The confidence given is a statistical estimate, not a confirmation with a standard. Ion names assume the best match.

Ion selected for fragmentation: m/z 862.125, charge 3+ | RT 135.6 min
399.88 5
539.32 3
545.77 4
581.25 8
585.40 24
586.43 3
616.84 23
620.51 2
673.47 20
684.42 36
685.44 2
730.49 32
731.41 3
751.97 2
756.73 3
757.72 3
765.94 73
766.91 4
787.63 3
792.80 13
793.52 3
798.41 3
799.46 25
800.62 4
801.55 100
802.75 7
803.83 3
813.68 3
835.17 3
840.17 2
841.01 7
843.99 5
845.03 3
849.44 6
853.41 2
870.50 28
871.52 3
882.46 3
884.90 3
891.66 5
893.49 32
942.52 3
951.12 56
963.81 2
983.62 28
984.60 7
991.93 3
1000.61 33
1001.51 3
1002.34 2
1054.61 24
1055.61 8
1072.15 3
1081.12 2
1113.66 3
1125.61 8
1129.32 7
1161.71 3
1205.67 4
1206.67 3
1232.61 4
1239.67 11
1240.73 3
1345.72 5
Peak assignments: {"585.40": "y5", "684.42": "y6", "799.46": "y7", "870.50": "y8", "983.62": "y9", "1054.61": "y10", "1125.61": "y11", "1239.67": "y12", "620.51": "y12²⁺", "798.41": "b5", "545.77": "b7²⁺", "1232.61": "b9", "616.84": "b9²⁺", "1345.72": "b10", "673.47": "b10²⁺", "730.49": "b11²⁺", "765.94": "b12²⁺", "801.55": "b13²⁺", "893.49": "b15²⁺", "951.12": "b16²⁺", "1000.61": "b17²⁺", "1113.66": "b19²⁺", "1205.67": "b21²⁺", "792.80": "b13-H2O²⁺ or b13-NH3²⁺", "586.43": "y5 isotope", "685.44": "y6 isotope", "800.62": "y7 isotope", "871.52": "y8 isotope", "984.60": "y9 isotope", "1055.61": "y10 isotope", "1240.73": "y12 isotope"}
First choice: [+229.1629]-ARPEDYEAALNAALADVPELAR [98%]
Mods: a TMT 6/10/11-plex tag on the N-terminus
Matched intensity: 84%
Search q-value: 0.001
Protein: 1,4-alpha-glucan-branching enzyme (GBE1, Q04446)
Order taken from the database: A1-D5, Y6-E7, P18-E19, L20-A21

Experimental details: In terms of species, the sample is from Homo sapiens. Sample conditions: fraction: 5. Proteolysis: trypsin. How were the spectra acquired? On Orbitrap Fusion Lumos, using CID. Expect fragment mass errors of up to 0.5 m/z.